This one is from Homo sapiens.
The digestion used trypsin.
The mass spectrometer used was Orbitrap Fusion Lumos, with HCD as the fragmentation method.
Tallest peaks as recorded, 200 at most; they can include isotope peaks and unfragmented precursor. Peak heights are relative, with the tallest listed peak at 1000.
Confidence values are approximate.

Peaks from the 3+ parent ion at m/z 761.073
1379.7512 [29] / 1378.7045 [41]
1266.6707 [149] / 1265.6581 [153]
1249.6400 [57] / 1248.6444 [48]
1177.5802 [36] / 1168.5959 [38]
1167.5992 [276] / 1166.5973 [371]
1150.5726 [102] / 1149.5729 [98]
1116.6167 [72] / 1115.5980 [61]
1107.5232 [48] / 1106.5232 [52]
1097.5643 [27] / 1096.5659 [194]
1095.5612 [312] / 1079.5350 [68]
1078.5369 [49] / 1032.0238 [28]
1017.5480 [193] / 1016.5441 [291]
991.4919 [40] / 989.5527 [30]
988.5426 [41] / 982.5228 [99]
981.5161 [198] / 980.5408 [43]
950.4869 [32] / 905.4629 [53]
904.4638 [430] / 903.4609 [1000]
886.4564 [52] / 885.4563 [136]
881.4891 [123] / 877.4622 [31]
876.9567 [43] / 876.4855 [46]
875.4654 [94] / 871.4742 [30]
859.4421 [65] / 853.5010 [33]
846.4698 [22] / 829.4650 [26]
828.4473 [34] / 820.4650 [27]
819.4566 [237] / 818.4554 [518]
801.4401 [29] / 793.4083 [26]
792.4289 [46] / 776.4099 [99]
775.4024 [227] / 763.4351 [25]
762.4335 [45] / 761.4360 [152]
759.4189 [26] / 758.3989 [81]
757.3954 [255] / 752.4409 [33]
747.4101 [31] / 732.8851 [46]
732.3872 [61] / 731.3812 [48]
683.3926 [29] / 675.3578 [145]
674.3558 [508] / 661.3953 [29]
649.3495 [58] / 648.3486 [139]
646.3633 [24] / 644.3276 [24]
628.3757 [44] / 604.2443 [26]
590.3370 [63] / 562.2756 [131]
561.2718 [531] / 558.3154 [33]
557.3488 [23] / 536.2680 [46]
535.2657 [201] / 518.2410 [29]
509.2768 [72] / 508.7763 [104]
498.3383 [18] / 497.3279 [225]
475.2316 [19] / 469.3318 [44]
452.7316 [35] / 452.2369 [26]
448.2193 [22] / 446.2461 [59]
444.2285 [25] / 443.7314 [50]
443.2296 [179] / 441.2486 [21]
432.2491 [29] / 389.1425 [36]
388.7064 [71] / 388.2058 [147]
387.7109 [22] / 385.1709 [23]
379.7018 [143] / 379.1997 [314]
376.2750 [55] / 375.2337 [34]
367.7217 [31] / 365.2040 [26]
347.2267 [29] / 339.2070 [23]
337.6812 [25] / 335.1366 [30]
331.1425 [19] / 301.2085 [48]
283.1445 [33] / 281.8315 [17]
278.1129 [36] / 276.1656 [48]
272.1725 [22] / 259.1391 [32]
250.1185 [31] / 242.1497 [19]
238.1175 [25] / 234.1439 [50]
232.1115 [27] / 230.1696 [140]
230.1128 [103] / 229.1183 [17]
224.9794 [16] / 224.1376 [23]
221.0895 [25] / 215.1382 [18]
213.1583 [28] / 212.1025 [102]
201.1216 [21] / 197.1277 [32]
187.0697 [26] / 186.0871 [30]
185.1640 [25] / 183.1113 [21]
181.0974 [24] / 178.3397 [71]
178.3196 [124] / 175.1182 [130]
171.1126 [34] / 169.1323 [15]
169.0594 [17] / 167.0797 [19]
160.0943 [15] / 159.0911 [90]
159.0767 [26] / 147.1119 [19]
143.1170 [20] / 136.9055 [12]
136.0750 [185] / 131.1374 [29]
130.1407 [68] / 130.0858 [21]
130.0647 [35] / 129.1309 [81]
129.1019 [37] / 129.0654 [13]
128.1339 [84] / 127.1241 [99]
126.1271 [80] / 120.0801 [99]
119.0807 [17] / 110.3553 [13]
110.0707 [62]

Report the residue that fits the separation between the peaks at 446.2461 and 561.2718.
The distance between the peaks is 115.0257, which fits the residue mass of aspartate (D), 115.0269.

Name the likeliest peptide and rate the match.
(tmt)-SEDITQIVANYGLIC(cam)VTR (confidence 0.99)

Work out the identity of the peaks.
b6 at 903.46, b3 at 561.27, y7 at 818.46, b4 at 674.36, b6 iso1 at 904.46, y10 at 1166.60, y9 at 1095.56, b7 at 1016.54, y10 iso1 at 1167.60, b5-H2O at 757.40, y7 iso1 at 819.46, b5 at 775.40, y4 at 535.27, y8 at 981.52, y9 iso1 at 1096.57, b7 iso1 at 1017.55, Y immonium at 136.08, y11 at 1265.66, y11 iso1 at 1266.67, b4 iso1 at 675.36, intact tag at 230.17, y5 at 648.35, b6-H2O at 885.46, b3 iso1 at 562.28, y1 at 175.12, TQ internal at 230.11, TQ-H2O internal at 212.10, y10-NH3 iso1 at 1150.57, reporter at 127.12, y8 iso1 at 982.52, b5 iso1 at 776.41, y10-NH3 at 1149.57, a6 at 875.47, reporter at 128.13, b5-H2O iso1 at 758.40, reporter at 129.13, reporter at 126.13, reporter at 130.14, b2 at 446.25, y5 iso1 at 649.35, y11-NH3 iso1 at 1249.64, b6 iso2 at 905.46, b6-H2O iso1 at 886.46, y9-NH3 at 1078.54, y2 at 276.17, y11-NH3 at 1248.64, y4 iso1 at 536.27, y10 iso2 at 1168.60, NY internal at 278.11, y3 at 375.23, VA internal at 171.11, y2-NH3 at 259.14, IT-H2O internal at 197.13, a5 at 747.41, NY-CO internal at 250.12, AN internal at 186.09, NYG internal at 335.14, y4-NH3 at 518.24, reporter at 131.14, IV internal at 213.16, y7 iso2 at 820.47, y9 iso2 at 1097.56, GLIC(cam) internal at 444.23, YG internal at 221.09, IV-CO internal at 185.16, a4 at 646.36, VANY internal at 448.22, VT internal at 201.12, VT-H2O internal at 183.11, VA-CO internal at 143.12, QI internal at 242.15, IT internal at 215.14, DI internal at 229.12

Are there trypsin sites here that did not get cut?
Count: 0.